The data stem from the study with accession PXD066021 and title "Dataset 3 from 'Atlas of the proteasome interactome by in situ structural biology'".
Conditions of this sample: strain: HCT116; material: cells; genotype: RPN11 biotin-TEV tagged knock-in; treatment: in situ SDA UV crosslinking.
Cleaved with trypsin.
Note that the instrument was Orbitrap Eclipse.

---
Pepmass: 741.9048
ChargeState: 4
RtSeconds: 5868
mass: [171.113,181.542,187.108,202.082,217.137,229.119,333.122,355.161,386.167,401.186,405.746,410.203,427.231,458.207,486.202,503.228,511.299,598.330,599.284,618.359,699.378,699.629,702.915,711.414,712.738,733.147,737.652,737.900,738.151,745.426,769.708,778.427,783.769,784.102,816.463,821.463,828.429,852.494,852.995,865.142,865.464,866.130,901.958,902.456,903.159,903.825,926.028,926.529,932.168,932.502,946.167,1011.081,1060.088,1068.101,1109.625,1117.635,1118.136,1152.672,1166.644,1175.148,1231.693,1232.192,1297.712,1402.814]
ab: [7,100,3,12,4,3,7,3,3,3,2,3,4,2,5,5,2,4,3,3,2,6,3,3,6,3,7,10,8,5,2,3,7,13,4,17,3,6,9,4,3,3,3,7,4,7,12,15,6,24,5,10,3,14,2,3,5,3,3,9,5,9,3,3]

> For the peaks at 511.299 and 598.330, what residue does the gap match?
The observed gap, 87.031, agrees with the residue mass of serine (S), 87.032.

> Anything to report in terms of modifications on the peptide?
No, there is none to report.

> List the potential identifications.
* GISNMLDVNGLFTLSHITQLVLSHNKL: 99%

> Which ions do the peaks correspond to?
b2 171.113, int. SNM 333.122, b4-NH3 355.161, int. DVNG 386.167, y7(2+) 405.746, b5-NH3 486.202, b5 503.228, y4 511.299, y5 598.330, b6-NH3 599.284, y25(4+) 699.378, y25(4+)+i 699.629, y6 711.414, precursor-NH3(4+) 737.652, precursor-NH3(4+)+i 737.900, precursor-NH3(4+)+2i 738.151, y13(2+) 745.426, y21(3+) 783.769, y21(3+)+i 784.102, y22(3+) 821.463, y15(2+) 852.494, y15(2+)+i 852.995, y23(3+) 865.142, y24(3+) 903.159, y16(2+) 926.028, y16(2+)+i 926.529, y25(3+) 932.168, y18(2+) 1011.081, y19(2+) 1068.101, y20(2+) 1117.635, y20(2+)+i 1118.136, y10 1152.672, y21-NH3(2+) 1166.644, y21(2+) 1175.148, y22(2+) 1231.693, y22(2+)+i 1232.192, y12 1402.814